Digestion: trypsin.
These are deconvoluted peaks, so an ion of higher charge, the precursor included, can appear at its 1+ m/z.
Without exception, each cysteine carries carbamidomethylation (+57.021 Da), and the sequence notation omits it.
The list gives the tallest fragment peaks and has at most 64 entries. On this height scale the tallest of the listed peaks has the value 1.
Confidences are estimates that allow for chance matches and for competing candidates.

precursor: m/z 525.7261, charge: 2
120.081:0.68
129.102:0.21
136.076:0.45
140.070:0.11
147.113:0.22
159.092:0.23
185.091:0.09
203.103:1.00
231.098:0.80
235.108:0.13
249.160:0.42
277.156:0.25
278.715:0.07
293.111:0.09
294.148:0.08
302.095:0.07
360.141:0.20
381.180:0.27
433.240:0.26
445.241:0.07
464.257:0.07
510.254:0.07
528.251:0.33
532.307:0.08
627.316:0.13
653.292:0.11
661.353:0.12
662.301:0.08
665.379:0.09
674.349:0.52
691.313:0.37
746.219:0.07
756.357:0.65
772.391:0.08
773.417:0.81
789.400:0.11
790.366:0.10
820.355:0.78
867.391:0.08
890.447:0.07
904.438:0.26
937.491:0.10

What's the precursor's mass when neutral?
Neutral mass: 1049.438 Da; formula: (m/z − 1.00728) × 2.

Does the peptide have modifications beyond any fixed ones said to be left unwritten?
Yes, it is modified: oxidation on M7.

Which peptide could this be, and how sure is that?
TEEYFSM[Oxidation]K (confidence 99%)

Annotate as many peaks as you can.
ion	m/z
y(1)	147.113
y(2)	294.148
y(3)	381.180
y(4)	528.251
y(5)	691.313
y(6)	820.355
b(2)	231.098
b(3)	360.141
y(1)-H2O	129.102
y(5)-CH4SO	627.316
y(6)-CH4SO	756.357
a(2)	203.103
int. FS	235.108
int. EY	293.111
F immonium	120.081
Y immonium	136.076

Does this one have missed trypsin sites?
Missed cleavages: none.

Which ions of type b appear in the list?
b2 and b3.